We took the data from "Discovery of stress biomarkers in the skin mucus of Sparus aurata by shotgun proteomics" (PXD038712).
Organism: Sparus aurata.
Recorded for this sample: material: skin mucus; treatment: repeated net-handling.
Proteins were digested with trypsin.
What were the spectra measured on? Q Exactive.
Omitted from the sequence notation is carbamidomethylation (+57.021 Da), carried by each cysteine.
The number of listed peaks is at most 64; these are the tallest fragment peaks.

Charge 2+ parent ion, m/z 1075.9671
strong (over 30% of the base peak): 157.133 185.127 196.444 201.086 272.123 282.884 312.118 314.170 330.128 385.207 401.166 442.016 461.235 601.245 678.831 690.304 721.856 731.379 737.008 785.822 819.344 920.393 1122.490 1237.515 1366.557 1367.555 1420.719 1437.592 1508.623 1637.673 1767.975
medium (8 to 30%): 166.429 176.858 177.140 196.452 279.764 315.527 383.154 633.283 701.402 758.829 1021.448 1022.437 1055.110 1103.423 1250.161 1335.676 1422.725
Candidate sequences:
#1 ALEAEEAAEDTTTEGGDGEQK (confidence 0.99)
Mass error: +2.9 ppm
Backbone bonds with an ion: 15 of 20
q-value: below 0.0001
Source protein: Calmodulin regulated spectrin-associated protein 1b (CAMSAP1, A0A671XZ09)
Organism: Sparus aurata
Precursor neutral mass: 2149.920 Da
Residues whose order the peaks leave open: A1-L2, G16-D17, G18-K21
What each peak is:
m/z 461.24: y4+
m/z 633.28: y6+
m/z 690.30: y7+
m/z 819.34: y8+
m/z 920.39: y9+
m/z 1021.45: y10+
m/z 1122.49: y11+
m/z 1237.52: y12+
m/z 1366.56: y13+
m/z 1437.59: y14+
m/z 1508.62: y15+
m/z 1637.67: y16+
m/z 185.13: b2+
m/z 314.17: b3+
m/z 385.21: b4+
m/z 157.13: a2+
m/z 201.09: internal EA
m/z 272.12: internal EAA
m/z 312.12: internal EAE-H2O
m/z 330.13: internal EAE
m/z 401.17: internal AEEA
m/z 1367.56: y13+ 13C